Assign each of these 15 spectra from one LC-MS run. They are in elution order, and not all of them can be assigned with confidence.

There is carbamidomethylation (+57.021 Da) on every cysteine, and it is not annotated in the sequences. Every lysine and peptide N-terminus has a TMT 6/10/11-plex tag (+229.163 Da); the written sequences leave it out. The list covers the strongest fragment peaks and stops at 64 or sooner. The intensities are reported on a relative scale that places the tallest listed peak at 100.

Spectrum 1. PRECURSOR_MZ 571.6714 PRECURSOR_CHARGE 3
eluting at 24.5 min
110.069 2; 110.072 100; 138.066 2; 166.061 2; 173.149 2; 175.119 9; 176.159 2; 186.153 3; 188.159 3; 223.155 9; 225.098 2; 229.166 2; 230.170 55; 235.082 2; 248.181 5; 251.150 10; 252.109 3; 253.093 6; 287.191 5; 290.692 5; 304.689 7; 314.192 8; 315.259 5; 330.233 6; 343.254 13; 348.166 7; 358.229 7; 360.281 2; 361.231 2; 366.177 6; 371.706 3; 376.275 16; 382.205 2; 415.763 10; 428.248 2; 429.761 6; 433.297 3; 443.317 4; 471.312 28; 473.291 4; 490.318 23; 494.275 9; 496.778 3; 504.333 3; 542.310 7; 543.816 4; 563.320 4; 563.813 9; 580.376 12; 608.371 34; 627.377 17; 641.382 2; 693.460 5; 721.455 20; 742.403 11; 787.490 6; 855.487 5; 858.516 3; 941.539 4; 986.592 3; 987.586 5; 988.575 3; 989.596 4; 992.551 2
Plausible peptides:
#1 LQHLHLDHNK (very high)
Matched intensity: 75%
Protein match: Keratocan (KERA, O60938)
Explained peaks:
imm. H	110.072
int. HL-28	223.155
int. DH-28	225.098
tag ion	230.170
int. HL	251.150
int. HN	252.109
int. DH	253.093
b3^2	304.689
y3^2	314.192
a1	315.259
b1	343.254
b4^2	361.231
int. HLD	366.177
y4^2	371.706
y1	376.275
y5^2	428.248
b5^2	429.761
a2	443.317
b2	471.312
y2-17	473.291
y2	490.318
y6^2	496.778
b7^2	543.816
a3	580.376
b3	608.371
y3	627.377
a4	693.460
b4	721.455
y4	742.403
y5	855.487
b5	858.516
y6	992.551

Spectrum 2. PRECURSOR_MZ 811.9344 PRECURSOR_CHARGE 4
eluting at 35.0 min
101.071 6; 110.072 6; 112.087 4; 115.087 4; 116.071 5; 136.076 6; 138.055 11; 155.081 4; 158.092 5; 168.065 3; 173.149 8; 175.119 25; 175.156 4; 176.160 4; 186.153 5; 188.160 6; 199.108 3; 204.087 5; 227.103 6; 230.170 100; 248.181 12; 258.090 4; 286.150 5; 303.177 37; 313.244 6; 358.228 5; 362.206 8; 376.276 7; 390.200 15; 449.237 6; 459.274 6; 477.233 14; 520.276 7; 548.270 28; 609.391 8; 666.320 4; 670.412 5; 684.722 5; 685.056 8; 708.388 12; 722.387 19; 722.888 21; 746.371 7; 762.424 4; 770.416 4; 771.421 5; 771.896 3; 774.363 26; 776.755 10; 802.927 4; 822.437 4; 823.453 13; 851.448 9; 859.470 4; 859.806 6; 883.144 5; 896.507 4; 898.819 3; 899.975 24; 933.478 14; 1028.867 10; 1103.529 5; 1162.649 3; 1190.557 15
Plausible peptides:
#1 CSAPEPSQKPPGKPCPGLAYEQR with an M+3 precursor (very high)
Matched intensity: 76%
Protein match: Properdin (CFP, P27918)
Explained peaks:
imm. Q	101.071
imm. R-17	112.087
imm. Y	136.076
int. PG	155.081
y1-17	158.092
y1	175.119
int. PE-28	199.108
int. PE	227.103
tag ion	230.170
int. PC	258.090
y2-17	286.150
y2	303.177
a1	362.206
b1	390.200
a2	449.237
b2	477.233
a3	520.276
b3	548.270
int. KPPG	609.391
y5	666.320
int. PSQK	670.412
b13^3	684.722
b13^3 isotope	685.056
b9^2	722.387
b9^2 isotope	722.888
a5	746.371
b15^3	770.416
b5	774.363
y12^2	802.927
y18^3	823.453
y13^2	851.448
b18^3	859.470
b18^3 isotope	859.806
b19^3	883.144
int. PEPSQK	896.507
y20^3	898.819
y14^2	899.975
y8	933.478
y10	1190.557

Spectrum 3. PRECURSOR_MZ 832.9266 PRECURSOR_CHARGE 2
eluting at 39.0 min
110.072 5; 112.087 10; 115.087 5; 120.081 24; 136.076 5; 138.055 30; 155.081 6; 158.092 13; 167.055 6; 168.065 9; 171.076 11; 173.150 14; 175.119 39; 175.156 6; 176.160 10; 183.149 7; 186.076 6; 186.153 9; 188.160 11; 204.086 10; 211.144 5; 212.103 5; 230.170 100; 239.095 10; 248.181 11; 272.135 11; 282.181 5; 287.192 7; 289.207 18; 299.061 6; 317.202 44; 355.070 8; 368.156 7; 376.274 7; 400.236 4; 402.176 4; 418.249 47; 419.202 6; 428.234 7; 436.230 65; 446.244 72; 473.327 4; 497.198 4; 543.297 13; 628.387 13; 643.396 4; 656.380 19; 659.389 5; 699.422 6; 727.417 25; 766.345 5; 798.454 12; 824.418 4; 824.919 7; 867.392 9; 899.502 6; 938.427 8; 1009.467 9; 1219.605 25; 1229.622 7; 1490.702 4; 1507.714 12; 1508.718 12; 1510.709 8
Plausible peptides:
#1 SEPLAATGTGDFNR (very high)
Matched intensity: 71%
Protein match: Thrombospondin-4 (THBS4, P35443)
Explained peaks:
imm. R-17	112.087
imm. F	120.081
y1-17	158.092
y1	175.119
int. PL-28	183.149
int. PL	211.144
tag ion	230.170
y2-17	272.135
int. PLA	282.181
a1	289.207
b1	317.202
a2	418.249
y3-17	419.202
b2-18	428.234
y3	436.230
b2	446.244
b3	543.297
a4	628.387
b4	656.380
a5	699.422
b5	727.417
y7	766.345
b6	798.454
prec-17^2	824.418
prec-17^2 isotope	824.919
y8	867.392
b7	899.502
y9	938.427
y10	1009.467
y12	1219.605
b11	1229.622

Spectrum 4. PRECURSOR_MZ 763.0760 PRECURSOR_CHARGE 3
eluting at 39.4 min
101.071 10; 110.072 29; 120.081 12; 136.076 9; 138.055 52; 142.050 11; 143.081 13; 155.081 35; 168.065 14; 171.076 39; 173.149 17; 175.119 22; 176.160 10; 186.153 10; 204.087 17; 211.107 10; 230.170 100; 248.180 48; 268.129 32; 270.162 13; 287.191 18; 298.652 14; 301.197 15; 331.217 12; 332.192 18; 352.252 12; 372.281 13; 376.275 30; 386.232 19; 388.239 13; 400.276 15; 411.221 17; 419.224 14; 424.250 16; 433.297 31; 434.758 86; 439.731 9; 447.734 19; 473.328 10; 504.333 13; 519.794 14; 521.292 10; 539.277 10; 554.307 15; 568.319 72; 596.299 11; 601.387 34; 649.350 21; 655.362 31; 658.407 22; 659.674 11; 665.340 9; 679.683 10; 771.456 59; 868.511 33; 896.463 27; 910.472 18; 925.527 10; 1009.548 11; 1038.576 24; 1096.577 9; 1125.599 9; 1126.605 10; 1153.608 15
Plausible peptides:
#1 VGPP[Oxidation]GP[Oxidation]SGNAGPP[Oxidation]GPP[Oxidation]GPAGK (very low)
#2 VGP[Oxidation]P[Oxidation]GPSGNAGPP[Oxidation]GPP[Oxidation]GPAGK (very low)
Explained peaks (first sequence):
tag ion	230.170
int. GPP[Oxidation]	268.129
y4^2	301.197
y1	376.275
y6^2	386.232
y2	433.297
y7^2	434.758
y3	504.333
y9^2	519.794
y10^2	568.319
y4	601.387
y5	658.407
y6	771.456
y7	868.511
y8	925.527
y9	1038.576

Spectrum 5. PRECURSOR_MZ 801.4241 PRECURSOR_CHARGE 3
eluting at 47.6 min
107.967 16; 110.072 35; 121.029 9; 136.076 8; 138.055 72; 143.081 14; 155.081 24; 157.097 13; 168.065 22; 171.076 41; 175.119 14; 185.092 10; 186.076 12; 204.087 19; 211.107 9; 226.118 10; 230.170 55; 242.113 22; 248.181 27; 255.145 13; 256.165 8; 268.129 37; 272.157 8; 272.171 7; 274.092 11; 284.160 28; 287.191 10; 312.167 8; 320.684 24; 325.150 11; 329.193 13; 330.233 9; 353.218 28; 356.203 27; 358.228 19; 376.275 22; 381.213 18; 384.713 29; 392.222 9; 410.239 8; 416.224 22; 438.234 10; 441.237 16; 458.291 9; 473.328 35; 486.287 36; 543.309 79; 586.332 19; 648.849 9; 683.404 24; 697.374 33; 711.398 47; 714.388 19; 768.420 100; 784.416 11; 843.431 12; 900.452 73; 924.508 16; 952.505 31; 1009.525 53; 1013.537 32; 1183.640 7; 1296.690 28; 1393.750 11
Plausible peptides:
#1 GAQGPAGP[Oxidation]AGPP[Oxidation]GLIGEQGISGPR (moderate)
Explained peaks:
int. GP[Oxidation]-28	143.081
int. GP	155.081
int. P[Oxidation]A-28	157.097
int. GP[Oxidation]	171.076
y1	175.119
int. P[Oxidation]A	185.092
int. PP[Oxidation]	211.107
int. GPA	226.118
tag ion	230.170
int. AGP[Oxidation]	242.113
y2-17	255.145
int. GPP[Oxidation]	268.129
y2	272.171
int. P[Oxidation]GL	284.160
b1	287.191
y3-17	312.167
int. GPP[Oxidation]G	325.150
y3	329.193
a2	330.233
b2	358.228
int. PP[Oxidation]GL	381.213
y4	416.224
a3	458.291
b3	486.287
b4	543.309
y6	586.332
y13^2	648.849
a6	683.404
y14^2	697.374
b6	711.398
y7	714.388
b7	768.420
y8	843.431
y9	900.452
a9	924.508
b9	952.505
b10	1009.525
y10	1013.537
y12	1183.640
y13	1296.690
y14	1393.750

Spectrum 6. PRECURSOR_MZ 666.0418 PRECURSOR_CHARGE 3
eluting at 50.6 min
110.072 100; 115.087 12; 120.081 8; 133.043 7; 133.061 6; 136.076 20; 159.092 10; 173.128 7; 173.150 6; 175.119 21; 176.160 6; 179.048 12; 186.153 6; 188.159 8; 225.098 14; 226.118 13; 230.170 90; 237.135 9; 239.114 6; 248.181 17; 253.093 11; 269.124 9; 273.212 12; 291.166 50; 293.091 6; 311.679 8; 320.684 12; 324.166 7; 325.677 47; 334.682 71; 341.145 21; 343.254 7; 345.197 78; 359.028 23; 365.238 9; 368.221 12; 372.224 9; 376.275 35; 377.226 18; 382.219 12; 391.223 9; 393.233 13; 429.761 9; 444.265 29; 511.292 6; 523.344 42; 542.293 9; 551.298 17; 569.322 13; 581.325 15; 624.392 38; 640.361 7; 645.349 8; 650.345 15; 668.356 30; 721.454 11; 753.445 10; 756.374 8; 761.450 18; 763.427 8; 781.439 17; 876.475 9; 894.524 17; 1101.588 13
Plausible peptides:
#1 N[Deamidated]VHSILPQDHTFK with an M+1 precursor (high)
Matched intensity: 73%
Protein match: MAM domain-containing protein 2 (MAMDC2, Q7Z304)
Explained peaks:
imm. H	110.072
imm. F	120.081
int. HS	225.098
int. PQ	226.118
tag ion	230.170
int. VH	237.135
int. HT	239.114
int. DH	253.093
b3^2	291.166
int. VHS	324.166
b4-18^2	325.677
b4^2	334.682
int. PQD	341.145
b1	345.197
y4-18^2	372.224
y1	376.275
b5-18^2	382.219
b5^2	391.223
b2	444.265
y2	523.344
y7-18^2	542.293
y7^2	551.298
b3	581.325
y3	624.392
a4	640.361
b4-18	650.345
b4	668.356
a5	753.445
y4	761.450
b5-18	763.427
b5	781.439
y5	876.475
b6	894.524
y7	1101.588

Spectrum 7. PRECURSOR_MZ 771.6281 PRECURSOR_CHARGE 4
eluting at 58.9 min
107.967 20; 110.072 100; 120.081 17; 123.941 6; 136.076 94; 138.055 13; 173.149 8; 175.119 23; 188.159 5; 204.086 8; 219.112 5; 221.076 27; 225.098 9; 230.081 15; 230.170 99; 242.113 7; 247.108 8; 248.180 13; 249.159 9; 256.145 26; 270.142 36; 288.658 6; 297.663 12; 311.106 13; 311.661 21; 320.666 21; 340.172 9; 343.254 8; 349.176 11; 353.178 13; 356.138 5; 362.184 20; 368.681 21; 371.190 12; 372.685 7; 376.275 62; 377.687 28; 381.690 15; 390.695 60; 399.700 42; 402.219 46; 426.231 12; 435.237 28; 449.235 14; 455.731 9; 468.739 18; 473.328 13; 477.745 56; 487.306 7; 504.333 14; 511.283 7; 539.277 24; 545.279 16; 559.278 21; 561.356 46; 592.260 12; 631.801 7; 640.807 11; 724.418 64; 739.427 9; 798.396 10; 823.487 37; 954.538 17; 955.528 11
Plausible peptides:
#1 GDHTTGVGYYM[Oxidation]YIEASHMVYGQK with an M+2 precursor (moderate)
#2 GDHTTGVGYYMYIEASHM[Oxidation]VYGQK with an M+2 precursor (very low)
#3 GDHTTGVGYYMYIEASH[Oxidation]MVYGQK with an M+2 precursor (very low)
Protein match: MAM domain-containing protein 2 (MAMDC2, Q7Z304)
Explained peaks (first sequence):
imm. H	110.072
imm. Y	136.076
int. SH	225.098
tag ion	230.170
b3^2	270.142
int. YM[Oxidation]	311.106
b4-18^2	311.661
b4^2	320.666
int. SHM	356.138
b5-18^2	362.184
b5^2	371.190
y1	376.275
b6-18^2	390.695
b6^2	399.700
b2	402.219
b7^2	449.235
b8-18^2	468.739
b8^2	477.745
y2-17	487.306
y2	504.333
a3	511.283
b3	539.277
b9^2	559.278
y3	561.356
b10-18^2	631.801
b10^2	640.807
y4	724.418
b6	798.396
y5	823.487

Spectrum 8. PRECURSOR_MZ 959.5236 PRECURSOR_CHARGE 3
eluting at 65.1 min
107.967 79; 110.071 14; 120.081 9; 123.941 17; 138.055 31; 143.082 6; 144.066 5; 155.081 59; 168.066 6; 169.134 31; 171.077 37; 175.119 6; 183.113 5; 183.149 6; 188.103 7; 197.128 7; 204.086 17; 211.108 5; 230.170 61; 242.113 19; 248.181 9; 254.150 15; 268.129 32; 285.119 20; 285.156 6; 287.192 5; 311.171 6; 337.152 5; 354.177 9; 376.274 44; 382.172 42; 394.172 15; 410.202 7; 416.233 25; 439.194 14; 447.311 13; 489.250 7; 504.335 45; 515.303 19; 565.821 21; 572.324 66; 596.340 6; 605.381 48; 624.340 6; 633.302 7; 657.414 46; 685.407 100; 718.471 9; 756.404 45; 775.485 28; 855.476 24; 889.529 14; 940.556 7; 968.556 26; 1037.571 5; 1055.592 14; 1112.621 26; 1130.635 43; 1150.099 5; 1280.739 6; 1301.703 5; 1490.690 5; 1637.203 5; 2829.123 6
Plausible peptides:
#1 GEVGLP[Oxidation]GLSGPVGPP[Oxidation]GNP[Oxidation]GANGLTGAK (moderate)
Explained peaks:
int. P[Oxidation]G-28	143.082
int. GP	155.081
int. PV-28	169.134
int. P[Oxidation]G	171.077
int. PP[Oxidation]-28	183.113
int. PV	197.128
int. PP[Oxidation]	211.108
tag ion	230.170
int. SGP	242.113
int. GPV	254.150
int. GPP[Oxidation]	268.129
int. P[Oxidation]GN	285.119
int. NGL	285.156
b1	287.192
int. GPVG	311.171
y1	376.274
int. PP[Oxidation]GN	382.172
b2	416.233
y2	447.311
y3	504.335
b3	515.303
y10^2	565.821
b4	572.324
y4	605.381
a5	657.414
b5	685.407
y5	718.471
y14^2	756.404
y6	775.485
b7	855.476
y7	889.529
b8	968.556
b9	1055.592
b10	1112.621
y10	1130.635
y12	1301.703

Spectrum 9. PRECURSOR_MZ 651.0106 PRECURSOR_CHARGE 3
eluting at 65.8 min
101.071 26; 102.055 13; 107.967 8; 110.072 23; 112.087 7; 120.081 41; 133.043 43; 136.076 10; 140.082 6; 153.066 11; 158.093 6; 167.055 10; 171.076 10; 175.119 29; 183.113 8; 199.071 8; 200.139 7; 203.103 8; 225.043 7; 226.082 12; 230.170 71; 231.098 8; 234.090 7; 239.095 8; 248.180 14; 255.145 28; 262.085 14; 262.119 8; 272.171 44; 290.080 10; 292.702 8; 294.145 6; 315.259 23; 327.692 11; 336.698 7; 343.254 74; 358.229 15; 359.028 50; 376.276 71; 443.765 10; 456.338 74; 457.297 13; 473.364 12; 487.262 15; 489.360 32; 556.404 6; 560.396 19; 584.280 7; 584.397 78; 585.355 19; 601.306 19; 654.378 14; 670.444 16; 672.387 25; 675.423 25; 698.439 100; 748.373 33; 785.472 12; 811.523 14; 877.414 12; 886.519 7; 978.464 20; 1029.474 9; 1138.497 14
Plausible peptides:
#1 IIQNICTEFNSQPR with an M+2 precursor (very high)
Matched intensity: 62%
Protein match: Vitrin (VIT, Q6UXI7)
Explained peaks:
imm. Q	101.071
imm. E	102.055
imm. R-17	112.087
imm. F	120.081
imm. C(cam)	133.043
y1-17	158.093
y1	175.119
int. TE-28	203.103
tag ion	230.170
int. TE	231.098
int. CT-28	234.090
y2-17	255.145
int. CT	262.085
int. FN	262.119
y2	272.171
a1	315.259
b1	343.254
b2	456.338
y4	487.262
a3	556.404
y5-17	584.280
b3	584.397
y5	601.306
a4	670.444
b4	698.439
y6	748.373
b5	811.523
y7	877.414
y8	978.464
y9	1138.497

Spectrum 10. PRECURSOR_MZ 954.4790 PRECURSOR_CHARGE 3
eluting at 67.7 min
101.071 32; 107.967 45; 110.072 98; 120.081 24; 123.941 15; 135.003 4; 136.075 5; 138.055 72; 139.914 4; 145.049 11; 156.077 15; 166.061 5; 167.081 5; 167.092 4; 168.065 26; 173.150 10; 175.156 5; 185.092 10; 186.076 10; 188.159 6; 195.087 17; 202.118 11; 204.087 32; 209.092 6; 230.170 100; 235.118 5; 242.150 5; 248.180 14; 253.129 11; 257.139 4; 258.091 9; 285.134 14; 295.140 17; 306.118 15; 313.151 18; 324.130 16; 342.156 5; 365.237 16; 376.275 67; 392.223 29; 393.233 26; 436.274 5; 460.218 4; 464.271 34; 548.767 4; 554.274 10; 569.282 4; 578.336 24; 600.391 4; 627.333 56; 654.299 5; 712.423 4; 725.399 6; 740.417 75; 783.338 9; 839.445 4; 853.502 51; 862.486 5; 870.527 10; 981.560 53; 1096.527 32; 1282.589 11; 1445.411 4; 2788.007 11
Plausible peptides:
#1 YAYLLQPSQFHGEPCNFSDK with an M+2 precursor (very high)
Matched intensity: 69%
Protein match: Complement component C8 beta chain (C8B, P07358)
Explained peaks:
imm. Q	101.071
imm. H	110.072
imm. F	120.081
imm. Y	136.075
int. PS-18	167.081
int. HG-28	167.092
int. PS	185.092
int. HG	195.087
tag ion	230.170
int. LQ	242.150
int. FH-28	257.139
int. PC	258.091
int. FH	285.134
int. QPS-18	295.140
int. HGE-18	306.118
int. QPS	313.151
int. HGE	324.130
int. FHG	342.156
a1	365.237
y1	376.275
b1	393.233
a2	436.274
int. PSQF	460.218
b2	464.271
y7^2	548.767
y3	578.336
b3	627.333
int. PSQFHG	654.299
a4	712.423
y4	725.399
b4	740.417
y5	839.445
b5	853.502
b6	981.560
y7	1096.527
y9	1282.589

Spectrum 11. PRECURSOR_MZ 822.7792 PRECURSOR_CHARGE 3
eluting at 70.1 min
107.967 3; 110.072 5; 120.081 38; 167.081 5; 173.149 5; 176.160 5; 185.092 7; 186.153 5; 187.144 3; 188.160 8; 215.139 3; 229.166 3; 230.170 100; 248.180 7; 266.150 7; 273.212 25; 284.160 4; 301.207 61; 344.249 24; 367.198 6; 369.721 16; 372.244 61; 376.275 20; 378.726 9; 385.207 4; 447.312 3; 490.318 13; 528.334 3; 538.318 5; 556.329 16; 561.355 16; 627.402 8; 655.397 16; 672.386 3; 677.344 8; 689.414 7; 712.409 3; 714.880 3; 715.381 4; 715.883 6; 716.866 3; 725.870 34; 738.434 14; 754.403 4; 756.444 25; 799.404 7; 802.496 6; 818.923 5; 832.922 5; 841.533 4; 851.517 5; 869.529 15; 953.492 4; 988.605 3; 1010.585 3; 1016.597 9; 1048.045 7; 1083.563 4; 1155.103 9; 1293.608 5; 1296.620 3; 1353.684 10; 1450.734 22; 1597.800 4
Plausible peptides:
#1 AAPSVTLFPPSSEELQANK with a sodium ion in place of a proton (+21.982 Da); the site is not settled (high)
Explained peaks:
imm. F	120.081
int. PS-18	167.081
int. PS	185.092
int. TL-28	187.144
int. TL	215.139
tag ion	230.170
int. PSV-18	266.150
a1	273.212
int. PSV	284.160
b1	301.207
a2	344.249
b2	372.244
y1	376.275
int. PSVT	385.207
y2	490.318
a4	528.334
b4-18	538.318
b4	556.329
y3	561.355
a5	627.402
b5	655.397
y4-17	672.386
y10^2	677.344
y4	689.414
y11-18^2	716.866
y11^2	725.870
b6-18	738.434
b6	756.444
y12^2	799.404
y5	802.496
a7	841.533
b7-18	851.517
b7	869.529
a8	988.605
b8	1016.597
y17^2	1048.045
y18^2	1083.563
y10	1353.684
y11	1450.734
y12	1597.800

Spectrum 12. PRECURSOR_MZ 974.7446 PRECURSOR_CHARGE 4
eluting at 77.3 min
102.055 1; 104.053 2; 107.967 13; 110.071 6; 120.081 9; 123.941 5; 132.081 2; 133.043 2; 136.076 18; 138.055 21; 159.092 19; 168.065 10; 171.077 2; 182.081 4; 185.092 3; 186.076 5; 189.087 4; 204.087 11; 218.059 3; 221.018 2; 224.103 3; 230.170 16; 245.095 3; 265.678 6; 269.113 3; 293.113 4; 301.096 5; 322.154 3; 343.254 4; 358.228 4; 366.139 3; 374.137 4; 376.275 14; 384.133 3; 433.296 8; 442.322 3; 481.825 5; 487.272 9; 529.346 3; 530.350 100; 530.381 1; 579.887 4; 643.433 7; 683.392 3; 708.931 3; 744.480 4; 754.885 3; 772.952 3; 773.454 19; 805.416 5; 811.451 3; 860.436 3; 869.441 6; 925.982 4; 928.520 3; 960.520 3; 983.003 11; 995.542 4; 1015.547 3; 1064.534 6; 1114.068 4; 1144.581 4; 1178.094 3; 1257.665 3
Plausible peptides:
#1 QEPVQFGEIGGHTQINYVQWYECGTTIPGK with an M+1 precursor (very high)
Matched intensity: 64%
Protein match: Target of Nesh-SH3 (ABI3BP, Q7Z7G0)
Explained peaks:
imm. E	102.055
imm. H	110.071
imm. F	120.081
imm. C(cam)	133.043
imm. Y	136.076
imm. W	159.092
int. CG	218.059
tag ion	230.170
y3^2	265.678
int. YE	293.113
b1	358.228
y1	376.275
y2	433.296
b2	487.272
y3	530.350
y4	643.433
b4	683.392
y5	744.480
b12^2	754.885
b13^2	805.416
b5	811.451
b14-18^2	860.436
b14^2	869.441
b15^2	925.982
b16^2	983.003
b7	1015.547
b17^2	1064.534
b18^2	1114.068
b8	1144.581
b19^2	1178.094
b9	1257.665

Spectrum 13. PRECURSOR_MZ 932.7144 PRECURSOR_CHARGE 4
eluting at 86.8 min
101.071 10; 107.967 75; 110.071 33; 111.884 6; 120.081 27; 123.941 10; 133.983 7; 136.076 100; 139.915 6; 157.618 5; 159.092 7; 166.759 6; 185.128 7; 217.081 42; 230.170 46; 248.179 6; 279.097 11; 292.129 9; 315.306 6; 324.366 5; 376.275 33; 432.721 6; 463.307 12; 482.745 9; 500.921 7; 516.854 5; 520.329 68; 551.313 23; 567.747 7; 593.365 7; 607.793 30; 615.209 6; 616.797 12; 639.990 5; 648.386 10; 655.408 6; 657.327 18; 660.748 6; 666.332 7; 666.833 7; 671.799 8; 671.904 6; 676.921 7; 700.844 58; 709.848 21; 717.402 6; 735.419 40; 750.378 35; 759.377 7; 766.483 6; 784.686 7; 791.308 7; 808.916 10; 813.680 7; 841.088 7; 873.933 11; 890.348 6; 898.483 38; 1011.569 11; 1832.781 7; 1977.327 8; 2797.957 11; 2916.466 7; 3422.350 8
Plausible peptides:
#1 SPHWGSTYSVSVVETDYDQYALLYSQGSK with an M+2 precursor (high)
Matched intensity: 69%
Protein match: Prostaglandin-H2 D-isomerase (PTGDS, P41222)
Explained peaks:
imm. Q	101.071
imm. H	110.071
imm. Y	136.076
imm. W	159.092
int. AL	185.128
int. TD	217.081
tag ion	230.170
int. DY	279.097
int. QY	292.129
y1	376.275
y2	463.307
b7-18^2	482.745
y3	520.329
b3	551.313
b9-18^2	607.793
b9^2	616.797
y4	648.386
b10-18^2	657.327
b10^2	666.332
b10^2 isotope	666.833
b11-18^2	700.844
b11^2	709.848
y5-18	717.402
y5	735.419
b12-18^2	750.378
b12^2	759.377
b13^2	808.916
y6	898.483
y7	1011.569

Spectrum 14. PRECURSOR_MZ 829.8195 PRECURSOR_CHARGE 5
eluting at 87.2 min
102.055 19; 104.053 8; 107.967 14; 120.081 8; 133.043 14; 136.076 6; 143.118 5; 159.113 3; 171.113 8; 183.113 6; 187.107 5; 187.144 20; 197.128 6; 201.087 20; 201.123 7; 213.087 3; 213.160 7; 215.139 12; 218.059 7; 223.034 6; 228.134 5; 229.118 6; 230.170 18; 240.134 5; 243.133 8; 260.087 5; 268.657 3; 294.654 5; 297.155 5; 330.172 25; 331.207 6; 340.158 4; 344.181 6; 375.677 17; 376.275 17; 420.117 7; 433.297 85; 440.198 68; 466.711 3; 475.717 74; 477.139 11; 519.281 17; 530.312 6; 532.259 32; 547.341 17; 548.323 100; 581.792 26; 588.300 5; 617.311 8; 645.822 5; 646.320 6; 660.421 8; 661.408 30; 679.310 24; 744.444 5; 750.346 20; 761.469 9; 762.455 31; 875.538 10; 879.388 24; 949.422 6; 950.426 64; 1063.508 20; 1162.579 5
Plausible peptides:
#1 SAMCAEAIVAGLSVETLEGTTLEVGCSGDMLTIN[Deamidated]GK with an M+1 precursor (high)
Matched intensity: 64%
Protein match: Transforming growth factor-beta-induced protein ig-h3 (TGFBI, Q15582)
Explained peaks:
imm. E	102.055
imm. M	104.053
imm. C(cam)	133.043
int. VA-28	143.118
int. SV-28	159.113
int. VA	171.113
int. LS-18	183.113
int. SV	187.107
int. TL-28	187.144
int. TL-18	197.128
int. AE	201.087
int. LS	201.123
int. IV	213.160
int. TL	215.139
int. GC	218.059
int. VAG	228.134
int. VE	229.118
tag ion	230.170
int. LE	243.133
int. SGD	260.087
y4^2	331.207
int. ETL	344.181
y1	376.275
int. CSGD	420.117
y2	433.297
b3	519.281
y3-18	530.312
y3	548.323
y4	661.408
b4	679.310
y5-18	744.444
b5	750.346
y5	762.455
y6	875.538
b6	879.388
b7	950.426
b8	1063.508
b9	1162.579

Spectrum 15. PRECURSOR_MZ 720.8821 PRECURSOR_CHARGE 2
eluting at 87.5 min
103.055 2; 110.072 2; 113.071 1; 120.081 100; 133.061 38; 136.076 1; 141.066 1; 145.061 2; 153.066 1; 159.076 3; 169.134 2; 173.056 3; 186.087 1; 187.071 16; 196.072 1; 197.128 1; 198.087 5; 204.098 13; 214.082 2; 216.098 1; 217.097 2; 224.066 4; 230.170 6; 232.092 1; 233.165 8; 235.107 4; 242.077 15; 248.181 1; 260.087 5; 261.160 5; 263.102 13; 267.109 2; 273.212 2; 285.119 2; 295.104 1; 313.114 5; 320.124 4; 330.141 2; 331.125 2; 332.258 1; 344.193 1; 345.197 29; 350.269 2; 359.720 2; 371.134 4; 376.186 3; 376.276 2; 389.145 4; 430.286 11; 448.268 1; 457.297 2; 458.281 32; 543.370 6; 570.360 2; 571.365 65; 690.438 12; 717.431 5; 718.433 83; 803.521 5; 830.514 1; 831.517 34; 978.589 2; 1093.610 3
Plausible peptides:
#1 DILFLFDGSAN (very high)
Matched intensity: 90%
Protein match: Collagen alpha-3(VI) chain (COL6A3, P12111)
Explained peaks:
imm. F	120.081
y1	133.061
int. SA-18	141.066
int. GS	145.061
int. SA	159.076
int. DG	173.056
y2-18	186.087
y2-17	187.071
int. GSA-18	198.087
y2	204.098
int. GSA	216.098
tag ion	230.170
int. LF-28	233.165
int. FD-28	235.107
int. DGS-18	242.077
int. DGS	260.087
int. LF	261.160
int. FD	263.102
int. FDG	320.124
y4-18	330.141
y4-17	331.125
b1	345.197
int. LFD	376.186
a2	430.286
b2	458.281
a3	543.370
b3	571.365
a4	690.438
b4	718.433
a5	803.521
b5	831.517
b6	978.589
b7	1093.610

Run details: Organism(s): Homo sapiens. The sample: run type: fraction series; material: corneal stroma tissue (surgical lenticule); clinical group: myopia; tmt channels: low myopia (3 pools) and high myopia (3 pools); fraction: fraction 11. Enzyme: trypsin. Spectra were acquired by HCD fragmentation; the instrument was Q Exactive.